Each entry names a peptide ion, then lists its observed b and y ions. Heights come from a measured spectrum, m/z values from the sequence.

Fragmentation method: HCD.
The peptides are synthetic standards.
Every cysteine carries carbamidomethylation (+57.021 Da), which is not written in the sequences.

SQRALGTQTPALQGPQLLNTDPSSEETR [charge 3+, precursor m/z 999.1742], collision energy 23
175.12 (I=6) y1
276.17 (I=10) y2
372.20 (I=4) b3
403.19 (I=5) y7++
405.21 (I=8) y3
443.24 (I=4) b4
472.25 (I=7) b9++
534.25 (I=5) y4
556.32 (I=32) b5
612.84 (I=18) b12++
613.34 (I=13) b6
621.28 (I=3) y5
624.79 (I=3) y11++
676.87 (I=27) b13++
705.38 (I=20) b14++
714.39 (I=10) b7
793.89 (I=58) y14++
805.37 (I=100) y7
817.93 (I=33) b16++
822.40 (I=53) y15++
842.45 (I=24) b8
874.48 (I=71) b17++
886.43 (I=27) y16++
920.40 (I=39) y8
931.02 (I=44) b18++
942.97 (I=12) y17++
943.50 (I=90) b9
978.49 (I=8) y18++
988.04 (I=18) b19++
1021.44 (I=42) y9
1027.01 (I=53) y19++
1038.56 (I=18) b20++
1077.54 (I=11) y20++
1096.08 (I=22) b21++
1111.59 (I=20) b11
1135.49 (I=87) y10
1220.60 (I=4) y23++
1224.67 (I=30) b12
1248.57 (I=55) y11
1352.73 (I=48) b13
1361.65 (I=18) y12
1409.75 (I=26) b14
1586.77 (I=12) y14
1643.79 (I=21) y15
1771.85 (I=3) y16

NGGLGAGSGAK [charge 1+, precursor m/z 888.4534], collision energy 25
147.11 (I=9) y1
229.09 (I=7) b3
275.17 (I=13) y3
342.18 (I=8) b4
362.20 (I=35) y4
419.22 (I=95) y5
470.24 (I=9) b6
490.26 (I=39) y6
527.26 (I=8) b7
547.28 (I=100) y7
614.29 (I=15) b8
660.37 (I=24) y8
671.31 (I=12) b9
717.39 (I=56) y9
742.35 (I=38) b10
774.41 (I=34) y10

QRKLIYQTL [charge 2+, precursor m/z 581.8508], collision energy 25
132.10 (I=8) y1
233.15 (I=58) y2
285.17 (I=9) b2
361.21 (I=18) y3
401.75 (I=5) b6++
465.78 (I=69) b7++
516.30 (I=100) b8++
524.27 (I=22) y4
526.35 (I=18) b4
639.43 (I=82) b5
802.49 (I=50) b6
878.53 (I=6) y7
930.55 (I=52) b7
1031.60 (I=2) b8

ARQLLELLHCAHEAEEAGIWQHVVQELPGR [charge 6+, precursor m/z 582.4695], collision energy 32
165.10 (I=12) y3++
175.12 (I=15) y1
221.64 (I=1) y4++
232.14 (I=6) y2
329.19 (I=100) y3
356.20 (I=1) b3
356.21 (I=1) b6++
412.75 (I=1) b7++
442.28 (I=6) y4
469.29 (I=1) b4
469.30 (I=1) b8++
481.59 (I=2) b12+++
517.79 (I=1) y9++
524.61 (I=7) b13+++
537.82 (I=2) b9++
548.29 (I=7) b14+++
571.32 (I=4) y5
591.30 (I=12) b15+++
617.84 (I=1) b10++
634.32 (I=19) b16+++
653.36 (I=2) b11++
657.99 (I=11) b17+++
674.86 (I=5) y11++
677.00 (I=16) b18+++
699.38 (I=3) y6
711.41 (I=3) b6
714.70 (I=1) b19+++
721.89 (I=3) b12++
776.72 (I=2) b20+++
786.41 (I=3) b13++
798.45 (I=1) y7
819.41 (I=2) b21+++
821.93 (I=3) b14++
824.50 (I=3) b7
865.10 (I=4) b22+++
886.45 (I=3) b15++
898.12 (I=5) b23+++
931.14 (I=5) b24+++
950.97 (I=3) b16++
973.83 (I=3) b25+++
986.49 (I=2) b17++
1015.00 (I=9) b18++
1071.54 (I=4) b19++
1074.64 (I=1) b9
1164.58 (I=1) b20++
1228.61 (I=2) b21++

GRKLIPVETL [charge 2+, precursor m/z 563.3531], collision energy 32
132.10 (I=31) y1
214.13 (I=4) b2
233.15 (I=76) y2
284.70 (I=3) b5++
333.23 (I=12) b6++
342.22 (I=3) b3
362.19 (I=7) y3
382.76 (I=22) b7++
447.28 (I=33) b8++
455.31 (I=17) b4
461.26 (I=1) y4
497.81 (I=26) b9++
558.31 (I=23) y5
568.39 (I=100) b5
665.45 (I=6) b6
671.40 (I=1) y6
764.51 (I=43) b7
784.48 (I=1) y7
893.56 (I=68) b8
912.58 (I=1) y8
994.60 (I=5) b9

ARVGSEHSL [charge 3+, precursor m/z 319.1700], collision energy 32
110.07 (I=100) immonium H
132.10 (I=14) y1
219.13 (I=5) y2
228.15 (I=72) b2
327.21 (I=6) b3
356.19 (I=17) y3
369.19 (I=3) b7++
384.24 (I=21) b4
485.24 (I=4) y4
600.31 (I=19) b6
629.29 (I=3) y6

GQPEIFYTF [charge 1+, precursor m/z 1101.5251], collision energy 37
166.09 (I=25) y1
186.09 (I=100) b2
267.13 (I=38) y2
283.14 (I=100) b3
412.18 (I=69) b4
525.27 (I=15) b5
672.34 (I=8) b6

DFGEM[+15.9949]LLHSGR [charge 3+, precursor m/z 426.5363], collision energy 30
175.12 (I=14) y1
228.62 (I=12) y4++
232.14 (I=8) y2
263.10 (I=16) b2
285.16 (I=7) y5++
319.17 (I=44) y3
320.12 (I=2) b3
341.70 (I=8) y6++
415.22 (I=34) y7++
456.23 (I=100) y4
479.74 (I=6) y8++
508.25 (I=74) y9++
569.32 (I=56) y5
682.40 (I=35) y6
829.43 (I=7) y7

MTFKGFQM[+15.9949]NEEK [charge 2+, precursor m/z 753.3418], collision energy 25
147.11 (I=23) y1
233.10 (I=23) b2
276.16 (I=33) y2
380.16 (I=6) b3
405.20 (I=6) y3
508.26 (I=13) b4
519.24 (I=8) y4
563.76 (I=33) y9++
565.28 (I=9) b5
615.77 (I=8) b10++
637.30 (I=44) y10++
666.28 (I=12) y5
687.82 (I=21) y11++
712.35 (I=23) b6
794.33 (I=15) y6
840.41 (I=7) b7
941.40 (I=16) y7
998.42 (I=100) y8
1101.49 (I=5) b9
1126.52 (I=13) y9
1230.53 (I=16) b10
1273.59 (I=14) y10
1359.57 (I=13) b11

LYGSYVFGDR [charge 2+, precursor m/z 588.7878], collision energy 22
175.12 (I=2) y1
277.15 (I=38) b2
290.15 (I=1) y2
334.18 (I=7) b3
347.17 (I=7) y3
421.21 (I=6) b4
422.20 (I=1) y7++
450.71 (I=1) y8++
494.24 (I=19) y4
532.25 (I=10) y9++
584.27 (I=4) b5
593.30 (I=16) y5
683.34 (I=5) b6
756.37 (I=14) y6
830.41 (I=2) b7
843.40 (I=10) y7
900.42 (I=100) y8
1002.46 (I=1) b9
1063.48 (I=12) y9

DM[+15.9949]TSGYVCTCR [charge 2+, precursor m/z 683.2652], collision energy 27
175.12 (I=5) y1
263.07 (I=73) b2
335.15 (I=9) y2
364.12 (I=24) b3
436.20 (I=15) y3
451.15 (I=4) b4
501.71 (I=2) y8++
508.17 (I=4) b5
552.23 (I=3) y9++
596.23 (I=64) y4
625.75 (I=3) y10++
671.23 (I=7) b6
695.30 (I=61) y5
770.30 (I=5) b7
858.36 (I=30) y6
915.38 (I=83) y7
1002.41 (I=72) y8
1103.46 (I=100) y9

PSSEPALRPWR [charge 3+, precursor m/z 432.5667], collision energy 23
175.12 (I=1) y1
185.09 (I=8) b2
272.12 (I=1) b3
401.17 (I=4) b4
419.72 (I=1) b8++
448.27 (I=20) y7++
458.25 (I=1) y3
512.79 (I=3) y8++
556.30 (I=51) y9++
599.82 (I=100) y10++

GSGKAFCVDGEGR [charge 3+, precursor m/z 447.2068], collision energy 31
145.06 (I=12) b2
175.12 (I=6) y1
232.14 (I=29) y2
274.64 (I=1) b6++
330.18 (I=3) b4
354.66 (I=4) b7++
361.18 (I=6) y3
396.67 (I=1) y7++
401.21 (I=4) b5
418.20 (I=75) y4
533.23 (I=100) y5
548.28 (I=20) b6
598.28 (I=7) y11++
632.30 (I=28) y6
708.31 (I=29) b7
792.33 (I=5) y7
807.38 (I=1) b8
939.40 (I=5) y8
1010.44 (I=6) y9